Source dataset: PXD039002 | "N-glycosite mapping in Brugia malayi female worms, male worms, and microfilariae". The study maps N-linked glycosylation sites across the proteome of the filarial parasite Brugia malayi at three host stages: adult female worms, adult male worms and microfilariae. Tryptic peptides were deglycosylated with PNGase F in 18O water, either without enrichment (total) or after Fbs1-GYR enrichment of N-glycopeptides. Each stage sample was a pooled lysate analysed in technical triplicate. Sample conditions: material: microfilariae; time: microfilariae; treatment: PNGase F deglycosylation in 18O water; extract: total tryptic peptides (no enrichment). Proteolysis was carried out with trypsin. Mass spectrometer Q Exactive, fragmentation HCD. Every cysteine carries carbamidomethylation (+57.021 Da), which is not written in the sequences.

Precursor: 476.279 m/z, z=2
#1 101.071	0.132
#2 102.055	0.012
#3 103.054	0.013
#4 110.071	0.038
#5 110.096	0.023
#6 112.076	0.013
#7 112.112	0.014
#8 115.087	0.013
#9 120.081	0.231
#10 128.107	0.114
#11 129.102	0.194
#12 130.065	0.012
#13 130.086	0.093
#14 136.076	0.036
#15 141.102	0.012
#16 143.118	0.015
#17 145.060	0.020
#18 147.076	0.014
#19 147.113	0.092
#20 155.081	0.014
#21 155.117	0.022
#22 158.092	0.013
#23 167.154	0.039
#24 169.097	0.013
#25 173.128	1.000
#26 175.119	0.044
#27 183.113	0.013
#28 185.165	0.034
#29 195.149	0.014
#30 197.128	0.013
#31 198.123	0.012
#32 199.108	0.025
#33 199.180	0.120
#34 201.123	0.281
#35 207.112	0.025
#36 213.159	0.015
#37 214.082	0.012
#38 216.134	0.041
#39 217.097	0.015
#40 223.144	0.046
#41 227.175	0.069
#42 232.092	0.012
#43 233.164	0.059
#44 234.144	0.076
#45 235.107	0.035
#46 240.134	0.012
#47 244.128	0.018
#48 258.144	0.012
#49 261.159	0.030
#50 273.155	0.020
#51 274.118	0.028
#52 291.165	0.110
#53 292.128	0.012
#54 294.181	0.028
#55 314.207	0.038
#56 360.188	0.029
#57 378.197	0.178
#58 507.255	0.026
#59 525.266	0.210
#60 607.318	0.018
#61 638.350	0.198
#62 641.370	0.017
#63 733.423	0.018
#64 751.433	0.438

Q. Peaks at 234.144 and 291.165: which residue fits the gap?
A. Observed 57.021, residue mass 57.021, matched to glycine (G).

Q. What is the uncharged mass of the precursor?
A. Using (m/z − 1.00728) × 2, the mass is 950.543 Da.

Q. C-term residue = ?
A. Residue: lysine (K).

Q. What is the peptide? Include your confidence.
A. TVILFSGSK (near certain)

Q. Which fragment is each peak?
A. 120.081 F immonium, 129.102 y1-H2O, 130.086 y1-NH3, 145.060 internal SG, 147.113 y1, 173.128 a2, 183.113 b2-H2O, 185.165 internal VI-CO, 199.180 internal IL-CO, 201.123 b2, 207.112 internal FS-CO, 213.159 internal VI, 214.082 internal SGS-H2O, 216.134 y2-H2O, 217.097 internal FS-H2O, 227.175 internal IL, 232.092 internal SGS, 233.164 internal LF-CO, 234.144 y2, 235.107 internal FS, 261.159 internal LF, 273.155 y3-H2O, 274.118 internal FSG-H2O, 291.165 y3, 292.128 internal FSG, 314.207 b3, 360.188 y4-H2O, 378.197 y4, 507.255 y5-H2O, 525.266 y5, 638.350 y6, 733.423 y7-H2O, 751.433 y7

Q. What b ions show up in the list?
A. b2 and b3.

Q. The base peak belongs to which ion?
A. m/z: 173.128 | Ion: a2 | Description: the first 2 residues (TV), charge 1+, minus CO